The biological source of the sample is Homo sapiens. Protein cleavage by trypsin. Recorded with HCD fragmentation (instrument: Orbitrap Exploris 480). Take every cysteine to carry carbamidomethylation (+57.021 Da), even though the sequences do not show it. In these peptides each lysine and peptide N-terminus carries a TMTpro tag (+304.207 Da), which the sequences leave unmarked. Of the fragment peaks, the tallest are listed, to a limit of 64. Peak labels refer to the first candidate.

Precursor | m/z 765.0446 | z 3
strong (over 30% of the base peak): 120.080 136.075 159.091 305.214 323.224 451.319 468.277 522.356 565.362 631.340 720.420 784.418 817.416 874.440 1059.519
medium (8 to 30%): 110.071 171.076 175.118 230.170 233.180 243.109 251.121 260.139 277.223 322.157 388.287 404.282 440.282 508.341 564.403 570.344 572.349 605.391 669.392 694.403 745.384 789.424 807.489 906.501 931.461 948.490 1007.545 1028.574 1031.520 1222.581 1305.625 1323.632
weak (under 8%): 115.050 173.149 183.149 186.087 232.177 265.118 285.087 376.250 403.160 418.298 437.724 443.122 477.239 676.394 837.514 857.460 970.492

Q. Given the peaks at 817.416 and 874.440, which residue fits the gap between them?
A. A residue mass of 57.021, that of glycine (G), matches the observed gap of 57.024.

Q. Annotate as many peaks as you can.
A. internal GG = 115.050, Y immonium = 136.075, W immonium = 159.091, internal GQ = 186.087, internal GGQ = 243.109, internal YT = 265.118, tag ion = 305.214, internal TWD = 403.160, a(1)+ = 440.282, y(1)+ = 451.319, b(1)+ = 468.277, y(5)-NH3++ = 477.239, y(2)+ = 522.356, y(3)-CH4SO+ = 605.391, b(2)+ = 631.340, y(3)+ = 669.392, y(4)-CH4SO+ = 720.420, y(4)+ = 784.418, a(3)+ = 789.424, b(3)+ = 817.416, b(4)+ = 874.440, y(5)-CH4SO+ = 906.501, b(5)+ = 931.461, y(5)+ = 970.492, y(6)-CH4SO+ = 1007.545, a(6)+ = 1031.520, b(6)+ = 1059.519, b(7)+ = 1222.581, b(8)-H2O+ = 1305.625, b(8)+ = 1323.632

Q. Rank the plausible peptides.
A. YYWGGQYTWDM(+15.99)AK
Confidence: secure, 99%
Alternative assignments: none